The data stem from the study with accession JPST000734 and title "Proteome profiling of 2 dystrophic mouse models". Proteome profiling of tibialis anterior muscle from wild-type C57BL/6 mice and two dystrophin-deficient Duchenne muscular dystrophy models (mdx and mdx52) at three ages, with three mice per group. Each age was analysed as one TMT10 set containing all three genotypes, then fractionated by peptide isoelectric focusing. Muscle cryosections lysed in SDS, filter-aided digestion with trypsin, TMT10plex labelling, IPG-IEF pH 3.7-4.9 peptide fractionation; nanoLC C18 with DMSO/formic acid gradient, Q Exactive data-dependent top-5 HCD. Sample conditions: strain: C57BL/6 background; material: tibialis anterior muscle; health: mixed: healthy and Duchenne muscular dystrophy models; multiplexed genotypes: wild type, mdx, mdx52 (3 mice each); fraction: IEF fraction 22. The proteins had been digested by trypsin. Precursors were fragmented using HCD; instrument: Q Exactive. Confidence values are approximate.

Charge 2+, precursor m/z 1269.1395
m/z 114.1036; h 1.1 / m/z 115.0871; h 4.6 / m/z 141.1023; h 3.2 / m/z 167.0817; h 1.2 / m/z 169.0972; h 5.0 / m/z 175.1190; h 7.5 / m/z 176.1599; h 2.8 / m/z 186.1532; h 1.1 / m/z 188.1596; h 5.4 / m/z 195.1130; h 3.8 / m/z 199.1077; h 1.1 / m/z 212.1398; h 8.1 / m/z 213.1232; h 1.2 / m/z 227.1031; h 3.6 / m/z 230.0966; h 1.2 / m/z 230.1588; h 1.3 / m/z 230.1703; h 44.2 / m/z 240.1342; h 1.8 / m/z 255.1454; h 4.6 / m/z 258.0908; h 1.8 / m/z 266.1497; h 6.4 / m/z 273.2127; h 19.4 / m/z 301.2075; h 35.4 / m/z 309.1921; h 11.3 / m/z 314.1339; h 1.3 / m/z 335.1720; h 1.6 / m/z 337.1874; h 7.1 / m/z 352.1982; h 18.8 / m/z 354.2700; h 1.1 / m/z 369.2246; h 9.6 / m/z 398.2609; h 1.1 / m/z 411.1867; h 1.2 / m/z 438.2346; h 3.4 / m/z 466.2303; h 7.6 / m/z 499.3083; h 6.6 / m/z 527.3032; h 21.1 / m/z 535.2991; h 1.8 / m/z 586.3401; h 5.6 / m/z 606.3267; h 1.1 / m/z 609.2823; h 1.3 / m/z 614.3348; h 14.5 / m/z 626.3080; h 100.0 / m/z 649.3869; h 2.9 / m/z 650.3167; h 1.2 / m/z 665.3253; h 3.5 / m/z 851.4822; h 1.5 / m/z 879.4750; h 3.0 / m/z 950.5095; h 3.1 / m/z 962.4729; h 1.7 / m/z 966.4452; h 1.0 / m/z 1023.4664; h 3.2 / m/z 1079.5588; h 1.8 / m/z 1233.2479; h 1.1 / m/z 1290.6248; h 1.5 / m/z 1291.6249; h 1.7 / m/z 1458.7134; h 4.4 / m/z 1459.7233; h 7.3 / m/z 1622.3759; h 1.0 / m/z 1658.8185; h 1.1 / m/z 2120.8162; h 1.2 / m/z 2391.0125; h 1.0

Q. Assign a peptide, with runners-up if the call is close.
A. (tmt)-APESPPAAEPAPAVGPAGDPC(cam)PPR
Confidence in the match: near certain
Lower-ranked matches: none

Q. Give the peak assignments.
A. y5 at 626.3080, intact tag at 230.1703, b1 at 301.2075, b3 at 527.3032, a1 at 273.2127, y3-NH3 at 352.1982, b4 at 614.3348, y3 at 369.2246, internal PPAAE at 466.2303, y1 at 175.1190, y15 13C at 1459.7233, internal PPAA at 337.1874, a3 at 499.3083, internal PPA at 266.1497, a4 at 586.3401, internal PA at 169.0972, y2-NH3 at 255.1454, y15 at 1458.7134, internal PP at 195.1130, internal PE at 227.1031, y10 at 1023.4664, internal PA-CO at 141.1023, b8 at 950.5095, b7 at 879.4750, b9 at 1079.5588, internal PAA at 240.1342, internal PC(cam) at 258.0908, y13 13C at 1291.6249, y20^2+ at 962.4729, a7 at 851.4822, y13 at 1290.6248, internal PES at 314.1339, y5-NH3 at 609.2823, internal PC(cam)-CO at 230.0966, internal PESP at 411.1867, b2 at 398.2609, internal PE-CO at 199.1077, y9 at 966.4452

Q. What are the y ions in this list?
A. y1, y3, y5, y9, y10, y13, y15 and y20.

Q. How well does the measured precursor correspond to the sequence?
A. Since the calculated m/z is 1269.1364, the error works out to +2.4 ppm.

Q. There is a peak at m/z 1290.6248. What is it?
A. That peak, m/z 1290.6248, is y13: the last 13 residues (PAVGPAGDPCPPR), charge 1+.

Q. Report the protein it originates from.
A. Polymerase (RNA) II (DNA directed) polypeptide M (Polr2m, A0A3B2WBC6), residues 7 to 30.